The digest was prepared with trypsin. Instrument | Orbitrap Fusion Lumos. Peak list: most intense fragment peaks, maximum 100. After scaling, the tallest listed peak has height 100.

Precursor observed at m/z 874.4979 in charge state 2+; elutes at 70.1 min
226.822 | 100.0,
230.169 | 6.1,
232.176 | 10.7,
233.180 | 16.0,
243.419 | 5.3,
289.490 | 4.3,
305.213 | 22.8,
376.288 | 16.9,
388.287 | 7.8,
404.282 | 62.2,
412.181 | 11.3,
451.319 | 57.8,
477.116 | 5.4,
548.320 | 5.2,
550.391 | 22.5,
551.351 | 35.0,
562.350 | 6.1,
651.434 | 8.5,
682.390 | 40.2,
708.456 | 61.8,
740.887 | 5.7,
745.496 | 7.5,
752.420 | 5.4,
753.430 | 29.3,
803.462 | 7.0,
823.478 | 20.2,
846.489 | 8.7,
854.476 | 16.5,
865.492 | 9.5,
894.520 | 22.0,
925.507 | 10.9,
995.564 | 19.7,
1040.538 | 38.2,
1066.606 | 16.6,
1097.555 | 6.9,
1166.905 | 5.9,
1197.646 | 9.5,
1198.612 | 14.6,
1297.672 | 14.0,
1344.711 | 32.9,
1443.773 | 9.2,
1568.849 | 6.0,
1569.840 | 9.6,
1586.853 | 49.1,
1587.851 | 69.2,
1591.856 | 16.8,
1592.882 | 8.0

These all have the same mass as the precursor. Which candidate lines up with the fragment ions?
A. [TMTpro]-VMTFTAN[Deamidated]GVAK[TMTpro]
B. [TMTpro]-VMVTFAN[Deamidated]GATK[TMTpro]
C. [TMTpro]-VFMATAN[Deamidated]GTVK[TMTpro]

[TMTpro]-VFMATAN[Deamidated]GTVK[TMTpro], choice C.

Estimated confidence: firm, 99%
Fragment annotation:
- b1, 404.28
- y4, 708.46
- y1, 451.32
- b3, 682.39
- b7, 1040.54
- b2, 551.35
- y10, 1344.71
- b4, 753.43
- cleaved tag, 305.21
- y2, 550.39
- y6, 894.52
- y5, 823.48
- y7, 995.56
- a1, 376.29
- y8, 1066.61
- b5, 854.48
- b9, 1198.61
- b10, 1297.67
- b6, 925.51
- y9, 1197.65
- precursor-H2O++, 865.49
- y3, 651.43
- b8, 1097.56